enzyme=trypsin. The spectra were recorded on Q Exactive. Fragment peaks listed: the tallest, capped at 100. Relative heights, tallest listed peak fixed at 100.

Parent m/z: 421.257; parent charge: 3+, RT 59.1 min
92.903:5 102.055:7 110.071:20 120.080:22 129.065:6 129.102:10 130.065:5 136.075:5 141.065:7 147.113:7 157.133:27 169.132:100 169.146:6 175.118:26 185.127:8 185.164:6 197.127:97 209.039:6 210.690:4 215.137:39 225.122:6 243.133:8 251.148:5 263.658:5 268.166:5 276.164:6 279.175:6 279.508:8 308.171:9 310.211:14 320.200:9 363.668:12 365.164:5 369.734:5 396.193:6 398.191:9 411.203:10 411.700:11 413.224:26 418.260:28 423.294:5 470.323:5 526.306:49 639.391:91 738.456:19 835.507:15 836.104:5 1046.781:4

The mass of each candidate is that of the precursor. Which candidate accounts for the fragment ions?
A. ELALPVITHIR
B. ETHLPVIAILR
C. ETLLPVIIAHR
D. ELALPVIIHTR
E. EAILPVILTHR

Candidate D. b and y ion matches: 10 for A, 1 for B, 1 for C, 12 for D and 10 for E.

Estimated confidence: near certain
Fragment annotation:
internal PV-CO 169.13
internal PV 197.13
y(5) 639.39
y(4) 526.31
a(2) 215.14
y(7)++ 418.26
internal LA-CO 157.13
y(3) 413.22
y(1) 175.12
imm(H) 110.07
y(6) 738.46
y(7) 835.51
internal LPV 310.21
y(5)++ 320.20
b(2) 243.13
internal LA 185.13
a(1) 102.06
y(3)-NH3 396.19
b(2)-H2O 225.12
y(2) 276.16
y(6)++ 369.73
internal LPVI 423.29
y(4)++ 263.66
internal IH 251.15